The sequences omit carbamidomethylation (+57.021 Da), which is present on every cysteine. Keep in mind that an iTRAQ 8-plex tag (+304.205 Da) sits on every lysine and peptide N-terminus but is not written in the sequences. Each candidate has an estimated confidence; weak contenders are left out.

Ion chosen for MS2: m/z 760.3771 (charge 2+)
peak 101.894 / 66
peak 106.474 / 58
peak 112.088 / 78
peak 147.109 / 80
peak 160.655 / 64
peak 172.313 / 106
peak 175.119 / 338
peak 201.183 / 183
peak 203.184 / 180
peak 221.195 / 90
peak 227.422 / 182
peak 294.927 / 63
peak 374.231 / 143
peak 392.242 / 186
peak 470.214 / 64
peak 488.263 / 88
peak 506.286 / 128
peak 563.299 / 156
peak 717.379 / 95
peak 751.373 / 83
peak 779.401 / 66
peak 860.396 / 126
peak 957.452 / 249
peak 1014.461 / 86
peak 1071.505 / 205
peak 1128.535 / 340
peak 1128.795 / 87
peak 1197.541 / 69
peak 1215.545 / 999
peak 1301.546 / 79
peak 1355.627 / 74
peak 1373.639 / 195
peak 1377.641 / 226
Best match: SGGGPGGGGGSGGGAAR
Estimated confidence: almost certain, 99%
Alternative assignments: none
Precursor error: -3.0 ppm
Backbone bonds with an ion: 8 of 16
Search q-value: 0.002
Protein match: Translation initiation factor eIF2B subunit epsilon (EIF2B5, A0A8C2RDS1)
Location: 20-36
Measured neutral mass: 1518.740 Da
Order taken from the database: G7-S11, G12-A16
Fragment assignments: 175.119 is y1, 488.263 is y6, 860.396 is y12, 957.452 is y13, 1014.461 is y14, 1071.505 is y15, 1128.535 is y16, 392.242 is b1, 506.286 is b3, 563.299 is b4, 717.379 is b6, 470.214 is y13-H2O(2+), 751.373 is prec-H2O(2+), 112.088 is R-NH3 immonium

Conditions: Organism: Capra hircus. Conditions of this sample: strain: Anhui white goat; material: ovary; itraq mix: prepubertal and pubertal ovaries. Proteolysis was carried out with trypsin. Acquired on Q Exactive HF.